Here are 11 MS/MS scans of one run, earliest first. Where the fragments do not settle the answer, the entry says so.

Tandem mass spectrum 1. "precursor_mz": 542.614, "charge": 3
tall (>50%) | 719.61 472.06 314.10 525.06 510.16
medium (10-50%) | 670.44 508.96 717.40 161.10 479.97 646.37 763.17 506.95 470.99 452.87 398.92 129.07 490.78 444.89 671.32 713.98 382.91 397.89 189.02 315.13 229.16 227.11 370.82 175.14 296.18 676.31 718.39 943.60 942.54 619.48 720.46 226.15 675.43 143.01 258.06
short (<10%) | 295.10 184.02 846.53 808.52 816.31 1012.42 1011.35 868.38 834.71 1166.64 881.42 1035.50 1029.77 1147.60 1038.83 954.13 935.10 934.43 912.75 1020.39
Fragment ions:
175.14 → y1
646.37 → y6
717.40 → y7
942.54 → y9
370.82 → y10+++
619.48 → y11++
676.31 → y12++
719.61 → y13++
479.97 → y13+++
763.17 → y14++
508.96 → y14+++
189.02 → b2
490.78 → b9++
1011.35 → y10-H3PO4
713.98 → y14-H3PO4++
258.06 → b3-H2O
295.10 → b9-H3PO4+++
161.10 → a2
881.42 → a8
472.06 → y9++ or y4
510.16 → p-H3PO4+++
718.39 → y7 isotope
Best candidate: TSSIKS[+79.9663]PKASSPSLR
Assignment confidence: 90%
Other candidates: TSS[+79.9663]IKSPKASSPSLR (prob. 5%)
Same sequence; the site is what is uncertain.
Cleavages seen: 9 of 14; Species: Mus musculus; Stretches of unproven order: P7-K8, S10-L14

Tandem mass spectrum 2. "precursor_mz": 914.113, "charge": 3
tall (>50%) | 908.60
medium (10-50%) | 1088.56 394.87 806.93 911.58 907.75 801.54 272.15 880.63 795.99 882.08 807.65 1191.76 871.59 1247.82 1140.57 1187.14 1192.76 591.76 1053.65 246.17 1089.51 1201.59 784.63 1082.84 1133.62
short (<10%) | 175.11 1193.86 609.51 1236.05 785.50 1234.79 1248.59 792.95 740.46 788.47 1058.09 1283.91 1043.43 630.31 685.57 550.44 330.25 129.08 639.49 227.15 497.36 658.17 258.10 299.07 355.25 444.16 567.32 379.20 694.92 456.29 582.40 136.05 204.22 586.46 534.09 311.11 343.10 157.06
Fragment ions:
175.11 → y1
246.17 → y2
330.25 → y6++
788.47 → y7
394.87 → y7++
550.44 → y10++
685.57 → y13++
456.29 → b4
1247.82 → b23++
740.46 → y14-H2O++
1133.62 → y21-H2O++
567.32 → b5-NH3
907.75 → p-H2O+++
Best candidate: ALRDQAEVCQQQQAAPVDEAGREAR at M+1
Assignment confidence: 90%
Cleavages seen: 7 of 24; Species: Mus musculus; Stretches of unproven order: A1-D4, Q5-Q12, Q13-A15, P16-D18, A20-E23

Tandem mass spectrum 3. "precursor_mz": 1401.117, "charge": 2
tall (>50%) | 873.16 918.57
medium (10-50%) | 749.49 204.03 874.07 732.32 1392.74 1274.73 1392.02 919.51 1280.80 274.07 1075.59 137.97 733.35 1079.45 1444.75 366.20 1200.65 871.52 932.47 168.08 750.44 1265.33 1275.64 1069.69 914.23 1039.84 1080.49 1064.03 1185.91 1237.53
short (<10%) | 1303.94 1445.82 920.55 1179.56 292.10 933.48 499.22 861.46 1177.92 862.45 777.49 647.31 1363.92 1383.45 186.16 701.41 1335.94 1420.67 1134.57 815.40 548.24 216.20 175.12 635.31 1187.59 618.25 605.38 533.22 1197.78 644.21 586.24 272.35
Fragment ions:
548.24 → y4
635.31 → y5
732.32 → y6
861.46 → y7
1079.45 → y9
1134.57 → y22++
216.20 → b2
533.22 → b5
932.47 → b9
618.25 → y5-NH3
644.21 → b6-H2O
701.41 → b7-H2O
815.40 → b8-H2O
914.23 → b9-H2O
733.35 → y6 isotope
933.48 → b9 isotope
1080.49 → y9 isotope
Best candidate: SQTDTEGNVTAESSSAGVSMEPSHYTK at M+1
Assignment confidence: 90%
Cleavages seen: 8 of 26; Species: Mus musculus; Stretches of unproven order: S1-Q2, T3-T5, E6-V9, T10-V18, S19-M20, H24-K27

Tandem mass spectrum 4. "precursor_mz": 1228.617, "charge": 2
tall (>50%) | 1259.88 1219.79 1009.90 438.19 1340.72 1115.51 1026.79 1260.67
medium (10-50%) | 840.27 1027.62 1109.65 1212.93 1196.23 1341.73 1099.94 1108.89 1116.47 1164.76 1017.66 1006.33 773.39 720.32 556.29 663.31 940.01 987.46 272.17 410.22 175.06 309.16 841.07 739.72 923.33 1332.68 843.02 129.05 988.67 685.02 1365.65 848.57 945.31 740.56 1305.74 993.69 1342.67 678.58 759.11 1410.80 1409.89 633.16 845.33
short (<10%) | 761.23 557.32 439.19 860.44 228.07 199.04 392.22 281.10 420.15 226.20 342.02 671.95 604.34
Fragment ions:
1017.66 → y8
1340.72 → y11
1009.90 → y18++
309.16 → b4
438.19 → b5
663.31 → b7
720.32 → b8
987.46 → b11
1115.51 → b12
129.05 → y1-H2O
420.15 → b5-H2O
281.10 → a4
410.22 → a5
439.19 → b5 isotope
1116.47 → b12 isotope
1341.73 → y11 isotope
Best candidate: GGGHEPQGPLGQPPEEELERLTK at M+1
Assignment confidence: 90%
Cleavages seen: 7 of 22; Species: Mus musculus; Stretches of unproven order: G1-H4, P6-Q7, P9-G11, P13-E15, E16-K23

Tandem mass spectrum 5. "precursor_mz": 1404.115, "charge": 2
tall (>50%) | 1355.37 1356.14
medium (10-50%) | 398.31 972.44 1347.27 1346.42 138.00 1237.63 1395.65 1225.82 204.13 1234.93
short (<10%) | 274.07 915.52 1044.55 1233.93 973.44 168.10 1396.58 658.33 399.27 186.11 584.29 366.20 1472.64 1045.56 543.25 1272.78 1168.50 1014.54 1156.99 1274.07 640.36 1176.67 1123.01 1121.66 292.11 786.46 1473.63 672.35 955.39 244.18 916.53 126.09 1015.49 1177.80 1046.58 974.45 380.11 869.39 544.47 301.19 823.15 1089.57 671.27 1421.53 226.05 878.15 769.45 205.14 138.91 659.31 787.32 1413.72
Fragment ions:
244.18 → y2
301.19 → y3
398.31 → y4
584.29 → y5
671.27 → y6
915.52 → y8
1044.55 → y9
1472.64 → y13
1225.82 → y22++
1347.27 → y24++
543.25 → b5
658.33 → b6
786.46 → b7
972.44 → b9
1168.50 → b11
869.39 → y16-H3PO4++
1176.67 → y22-H3PO4++
226.05 → b2-NH3
640.36 → b6-H2O
769.45 → b7-NH3
955.39 → b9-NH3
1237.63 → b12-H3PO4
1233.93 → y23-H3PO4++ or b23-H3PO4++
1355.37 → p-H3PO4++
399.27 → y4 isotope
659.31 → b6 isotope
787.32 → b7 isotope
916.53 → y8 isotope
973.44 → b9 isotope
1045.56 → y9 isotope
1473.63 → y13 isotope
Best candidate: NKDGKDQGEPVS[+79.9663]PSEDEPFSWPGPK
Assignment confidence: 95%
Cleavages seen: 15 of 24; Species: Mus musculus; Stretches of unproven order: K2-D3, G4-K5, G8-E9, P10-V11, P13-D16, P18-F19, P24-K25

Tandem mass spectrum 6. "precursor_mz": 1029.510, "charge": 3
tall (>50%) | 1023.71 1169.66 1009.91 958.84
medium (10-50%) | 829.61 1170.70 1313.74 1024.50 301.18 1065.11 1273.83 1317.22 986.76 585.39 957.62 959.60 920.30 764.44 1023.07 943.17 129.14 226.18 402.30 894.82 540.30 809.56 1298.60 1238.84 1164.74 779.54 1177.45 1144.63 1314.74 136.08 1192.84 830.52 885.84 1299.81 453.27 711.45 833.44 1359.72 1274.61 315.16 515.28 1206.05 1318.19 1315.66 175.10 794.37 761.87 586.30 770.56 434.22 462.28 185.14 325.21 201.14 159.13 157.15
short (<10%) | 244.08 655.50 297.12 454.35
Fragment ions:
175.10 → y1
201.14 → y3++
585.39 → y5
829.61 → y7
957.62 → y8
1169.66 → y10
1298.60 → y11
1273.83 → y22++
1317.22 → y23++
986.76 → y26+++
226.18 → b2
453.27 → b4
540.30 → b5
809.56 → b8
779.54 → b14++
894.82 → b16++
958.84 → b17++
1065.11 → b19++
1177.45 → b21++
157.15 → y1-H2O
770.56 → b14-H2O++
136.08 → imm Y
586.30 → y5 isotope
830.52 → y7 isotope
1170.70 → y10 isotope
Best candidate: KPQVSPGDVENYKDTEEPDQPFPSLLR at M+1
Assignment confidence: 98%
Cleavages seen: 14 of 26; Species: Mus musculus; Stretches of unproven order: Q3-V4, P6-D8, V9-D14, T15-E16, P18-D19, P23-S24

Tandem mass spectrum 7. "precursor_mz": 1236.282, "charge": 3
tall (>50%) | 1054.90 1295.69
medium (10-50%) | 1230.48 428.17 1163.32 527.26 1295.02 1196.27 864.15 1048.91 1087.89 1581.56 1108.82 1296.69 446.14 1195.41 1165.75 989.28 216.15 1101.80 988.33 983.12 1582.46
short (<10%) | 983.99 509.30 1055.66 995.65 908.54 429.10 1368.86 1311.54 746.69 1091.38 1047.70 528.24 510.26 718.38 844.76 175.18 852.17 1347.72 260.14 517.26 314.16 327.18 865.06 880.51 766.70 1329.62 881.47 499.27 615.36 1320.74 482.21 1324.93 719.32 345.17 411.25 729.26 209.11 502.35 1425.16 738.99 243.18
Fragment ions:
175.18 → y1
908.54 → y9
995.65 → y10
1311.54 → y25++
1425.16 → y27++
1581.56 → y30++
1054.90 → y30+++
1087.89 → y31+++
216.15 → b2
345.17 → b3
446.14 → b4
729.26 → b7
327.18 → b3-H2O
428.17 → b4-H2O
527.26 → b5-H2O
1347.72 → b25-H2O++
517.26 → a5
1048.91 → b20++ or y30-H2O+++
1108.82 → y20++ or y11
1195.41 → b22++ or y22++
429.10 → b4-H2O isotope
Best candidate: NTETVPSQ[+0.9840]NNSGSSSPVFNFRHPLLSPGGPQSPLR
Assignment confidence: 30%
Other candidates: NTETVPSQNNSGSSSPVFNFRHPLLSPGGPQSPLR at M+1 (prob. 25%); NTETVPSQNNSGSSSPVFN[+0.9840]FRHPLLSPGGPQSPLR (prob. 5%); NTETVPSQNN[+0.9840]SGSSSPVFNFRHPLLSPGGPQSPLR (prob. 5%)

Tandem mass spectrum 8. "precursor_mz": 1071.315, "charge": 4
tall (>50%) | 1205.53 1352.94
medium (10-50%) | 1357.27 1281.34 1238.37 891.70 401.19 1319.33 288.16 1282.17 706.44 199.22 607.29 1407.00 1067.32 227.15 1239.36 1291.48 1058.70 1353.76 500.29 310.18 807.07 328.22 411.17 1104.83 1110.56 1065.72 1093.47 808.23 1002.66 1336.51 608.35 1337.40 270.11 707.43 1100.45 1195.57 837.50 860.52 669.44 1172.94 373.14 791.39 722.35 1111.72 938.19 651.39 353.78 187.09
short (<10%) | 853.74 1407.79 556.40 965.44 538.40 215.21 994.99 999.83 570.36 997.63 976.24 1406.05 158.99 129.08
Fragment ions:
310.18 → y2
411.17 → y3
607.29 → y5
722.35 → y6
837.50 → y7
965.44 → y8
1093.47 → y9
1238.37 → y34+++
1281.34 → y35+++
227.15 → b2
328.22 → b3
570.36 → b5
669.44 → b6
1336.51 → b25++
129.08 → y1-H2O
651.39 → b6-H2O
199.22 → a2
608.35 → y5 isotope
Best candidate: LLTLEVPGVAESRPSVLRGDHLFALLSSETQQDDPVTYK at M+1
Assignment confidence: 80%
Other candidates: LLTLEVPGVAESRPSVLRGDHLFALLSSETQ[+0.9840]QDDPVTYK (prob. 5%)
Deamidation and a 13C precursor both add about 1 Da.
Species: Mus musculus

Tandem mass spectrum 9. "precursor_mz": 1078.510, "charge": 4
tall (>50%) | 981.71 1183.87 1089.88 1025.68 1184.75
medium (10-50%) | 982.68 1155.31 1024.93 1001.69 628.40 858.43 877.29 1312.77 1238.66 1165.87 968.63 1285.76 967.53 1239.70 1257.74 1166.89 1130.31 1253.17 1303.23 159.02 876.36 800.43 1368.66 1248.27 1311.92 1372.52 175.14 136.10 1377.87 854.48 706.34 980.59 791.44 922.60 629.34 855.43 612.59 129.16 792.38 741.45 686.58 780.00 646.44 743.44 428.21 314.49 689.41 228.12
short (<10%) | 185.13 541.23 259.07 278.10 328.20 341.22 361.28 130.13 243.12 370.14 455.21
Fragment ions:
175.14 → y1
981.71 → y17++
1024.93 → y18++
1089.88 → y19++
1155.31 → y20++
1183.87 → y21++
1311.92 → y23++
541.23 → b5
854.48 → b8
967.53 → b9
1372.52 → b12
1001.69 → b17++
1303.23 → y23-H2O++
136.10 → imm Y
159.02 → imm W
Best candidate: IPQDSIAEIYNQWEEQGMESPLPAEDDNAIREHLCIR at M+1
Assignment confidence: 85%
Cleavages seen: 11 of 36; Species: Mus musculus; Stretches of unproven order: I1-S5, I6-E8, Y10-Q12, W13-E14, E15-Q16, P21-I36

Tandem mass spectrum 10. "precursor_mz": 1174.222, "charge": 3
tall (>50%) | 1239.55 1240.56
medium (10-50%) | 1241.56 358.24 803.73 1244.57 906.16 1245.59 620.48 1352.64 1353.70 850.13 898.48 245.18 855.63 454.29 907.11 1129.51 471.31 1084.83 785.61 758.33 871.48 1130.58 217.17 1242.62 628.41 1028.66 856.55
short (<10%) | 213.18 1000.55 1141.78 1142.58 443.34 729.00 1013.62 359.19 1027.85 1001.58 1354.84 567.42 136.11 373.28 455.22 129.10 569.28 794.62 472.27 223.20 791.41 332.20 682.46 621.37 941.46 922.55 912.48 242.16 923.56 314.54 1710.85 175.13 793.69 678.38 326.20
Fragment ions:
373.28 → y3
678.38 → y6
898.48 → y8
1013.62 → y9
1239.55 → y11
620.48 → y11++
1352.64 → y12
855.63 → y15++
758.33 → b7
871.48 → b8
1000.55 → b9
1129.51 → b10
1244.57 → b11
729.00 → b13++
785.61 → b14++
850.13 → b15++
1028.66 → b18++
1084.83 → b19++
1141.78 → b20++
471.31 → y4-NH3
242.16 → b3-H2O
136.11 → imm Y
1001.58 → b9 isotope
1130.58 → b10 isotope
1240.56 → y11 isotope
1245.59 → b11 isotope
1353.70 → y12 isotope
Best candidate: SDGRDVQLEEDPDLQ[+0.9840]LPFLLPEDGYSCDVVR
Assignment confidence: 45%
Other candidates: SDGRDVQLEEDPDLQLPFLLPEDGYSCDVVR at M+1 (prob. 30%)
Deamidation and a 13C precursor both add about 1 Da.

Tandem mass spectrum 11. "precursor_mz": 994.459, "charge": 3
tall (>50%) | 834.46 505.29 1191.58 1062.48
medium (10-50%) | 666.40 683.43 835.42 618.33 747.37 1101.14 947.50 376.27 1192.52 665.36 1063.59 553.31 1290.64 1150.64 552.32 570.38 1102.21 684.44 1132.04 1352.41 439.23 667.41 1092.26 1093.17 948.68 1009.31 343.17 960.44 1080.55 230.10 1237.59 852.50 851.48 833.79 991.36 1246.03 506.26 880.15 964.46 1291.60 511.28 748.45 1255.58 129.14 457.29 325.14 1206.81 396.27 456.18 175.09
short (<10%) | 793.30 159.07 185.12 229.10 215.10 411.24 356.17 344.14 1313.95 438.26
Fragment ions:
175.09 → y1
376.27 → y3
505.29 → y4
618.33 → y5
747.37 → y6
834.46 → y7
947.50 → y8
1062.48 → y9
1191.58 → y10
1290.64 → y11
1206.81 → y21++
230.10 → b2
343.17 → b3
456.18 → b4
570.38 → b5
683.43 → b6
851.48 → b8
964.46 → b9
325.14 → b3-H2O
438.26 → b4-H2O
439.23 → b4-NH3
552.32 → b5-H2O
553.31 → b5-NH3
665.36 → b6-H2O
666.40 → b6-NH3
960.44 → b17++ or y17-H3PO4++
1009.31 → y17++ or b18-H2O++
1101.14 → y20-H3PO4++ or y19++
506.26 → y4 isotope
667.41 → b6-NH3 isotope
684.44 → b6 isotope
748.45 → y6 isotope
835.42 → y7 isotope
948.68 → y8 isotope
1063.59 → y9 isotope
1192.52 → y10 isotope
1291.60 → y11 isotope
Best candidate: QTLINIPALNDS[+79.9663]DSEVEDISEIESNR
Assignment confidence: 55%
Other candidates: QTLINIPALNDSDS[+79.9663]EVEDISEIESNR (prob. 40%)
Same sequence; the site is what is uncertain.
Species: Mus musculus

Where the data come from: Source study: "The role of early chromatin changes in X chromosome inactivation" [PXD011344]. Taxon: Mus musculus. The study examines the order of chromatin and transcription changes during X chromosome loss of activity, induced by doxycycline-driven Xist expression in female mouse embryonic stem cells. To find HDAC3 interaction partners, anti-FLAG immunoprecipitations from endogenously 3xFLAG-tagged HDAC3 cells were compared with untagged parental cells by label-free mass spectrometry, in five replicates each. Nuclear extracts, anti-FLAG M2 magnetic bead IP, on-bead trypsin/LysC digestion, C18 StageTip desalting; nano-LC on 50 cm C18 column, 100 min gradient, Orbitrap Fusion with HCD fragmentation and ion trap MS2; label-free quantification. Proteins were digested with trypsin. Measured on Orbitrap Fusion (HCD). Expect fragment mass errors of up to 0.5 m/z.